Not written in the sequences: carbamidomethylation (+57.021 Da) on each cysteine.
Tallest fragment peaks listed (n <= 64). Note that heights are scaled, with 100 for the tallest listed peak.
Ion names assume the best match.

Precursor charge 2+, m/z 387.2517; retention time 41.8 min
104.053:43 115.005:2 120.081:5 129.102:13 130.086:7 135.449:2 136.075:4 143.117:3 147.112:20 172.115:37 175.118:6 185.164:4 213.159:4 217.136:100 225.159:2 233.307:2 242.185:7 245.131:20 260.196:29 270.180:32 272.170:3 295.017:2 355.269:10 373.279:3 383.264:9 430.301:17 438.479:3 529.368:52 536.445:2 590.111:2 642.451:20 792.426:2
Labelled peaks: y1 +K = 147.112, y2 +L = 260.196, y3 +I = 373.279, y4 +G = 430.301, y5 +V = 529.368, y6 +I = 642.451, b2 +MI = 245.131, y1-H2O = 129.102, y1-NH3 = 130.086, y2-H2O = 242.185, y3-H2O = 355.269, a2 = 217.136, int IV-CO = 185.164, int IV = 213.159, int IVG = 270.180, int IVGI = 383.264, imm M = 104.053
Sequences that fit: {"MIVGILK": 0.99}
Modified residues: none | Mass error: +1.0 ppm | Intensity explained: 83% | Cleavages seen: 6 of 6 | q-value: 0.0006 | Source protein: U6 snRNA-associated Sm-like protein LSm8 (LOC116305917, A0A6P8IX94) | Location: 22-28 | Precursor neutral mass: 772.489 Da

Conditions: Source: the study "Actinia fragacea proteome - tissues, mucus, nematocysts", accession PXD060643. Derived from Actinia fragacea. Sample conditions: extract: SDT buffer protein extract, trypsin digest. Cleavage enzyme: trypsin. MS instrument: Q Exactive HF.